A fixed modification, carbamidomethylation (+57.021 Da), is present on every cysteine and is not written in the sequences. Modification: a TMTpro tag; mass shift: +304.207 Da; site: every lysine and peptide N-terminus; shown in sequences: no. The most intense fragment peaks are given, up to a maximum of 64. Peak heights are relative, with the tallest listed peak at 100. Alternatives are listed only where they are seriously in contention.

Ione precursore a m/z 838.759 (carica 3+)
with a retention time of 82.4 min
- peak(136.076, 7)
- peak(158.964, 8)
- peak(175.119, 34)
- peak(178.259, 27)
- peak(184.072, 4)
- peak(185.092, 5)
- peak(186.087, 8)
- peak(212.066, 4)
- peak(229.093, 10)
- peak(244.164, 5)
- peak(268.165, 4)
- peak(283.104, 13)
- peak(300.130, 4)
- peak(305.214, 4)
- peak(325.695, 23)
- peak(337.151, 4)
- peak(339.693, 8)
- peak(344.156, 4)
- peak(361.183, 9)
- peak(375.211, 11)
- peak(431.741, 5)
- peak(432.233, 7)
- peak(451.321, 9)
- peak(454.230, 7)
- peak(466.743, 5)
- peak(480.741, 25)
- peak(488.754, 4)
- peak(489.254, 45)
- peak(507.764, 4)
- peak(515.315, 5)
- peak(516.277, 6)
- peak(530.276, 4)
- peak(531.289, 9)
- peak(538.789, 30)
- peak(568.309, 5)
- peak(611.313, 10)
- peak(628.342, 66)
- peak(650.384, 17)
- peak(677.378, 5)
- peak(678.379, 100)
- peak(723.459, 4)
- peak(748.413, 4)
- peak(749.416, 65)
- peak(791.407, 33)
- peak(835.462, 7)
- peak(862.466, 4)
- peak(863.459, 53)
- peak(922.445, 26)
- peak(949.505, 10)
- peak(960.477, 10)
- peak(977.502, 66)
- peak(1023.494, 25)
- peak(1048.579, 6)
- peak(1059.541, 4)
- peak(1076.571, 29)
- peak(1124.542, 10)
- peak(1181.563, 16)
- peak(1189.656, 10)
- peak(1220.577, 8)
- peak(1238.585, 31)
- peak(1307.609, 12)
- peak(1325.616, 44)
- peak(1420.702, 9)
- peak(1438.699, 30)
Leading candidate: D(-h2o)LYANNVLSGGTTMYPGIADR - good, 90%
Modified residues: dehydration on D1
Calculated monoisotopic mass: 2513.2545 Da
Explained intensity: 74%
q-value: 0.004
Measured neutral mass: 2513.255 Da
Residues whose order the peaks leave open: D1-L2, G17-I18, A19-D20
Annotated peaks:
136.076,Y immonium
175.119,y1
186.087,int(AN)
229.093,int(NN)
268.165,int(PGI)
300.130,int(ANN)
305.214,whole tag
344.156,y3-NH3
361.183,y3
454.230,int(PGIAD)
515.315,b2
531.289,y5
611.313,y6-NH3
628.342,y6
650.384,a3
678.379,b3
749.416,b4
791.407,y7
835.462,a5
863.459,b5
922.445,y8
949.505,a6
960.477,b6-NH3
977.502,b6
1023.494,y9
1048.579,a7
1059.541,b7-NH3
1076.571,b7
1124.542,y10
1181.563,y11
1189.656,b8
1220.577,y12-H2O
1238.585,y12
1307.609,y13-H2O
1325.616,y13
1420.702,y14-H2O
1438.699,y14

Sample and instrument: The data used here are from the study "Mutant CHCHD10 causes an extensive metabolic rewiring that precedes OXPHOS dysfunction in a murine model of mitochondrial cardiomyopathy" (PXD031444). Sample origin: Mus musculus. Recorded for this sample: material: heart. The sample was digested using trypsin. Mass spectrometer: Orbitrap Fusion Lumos. Fragmentation method: HCD.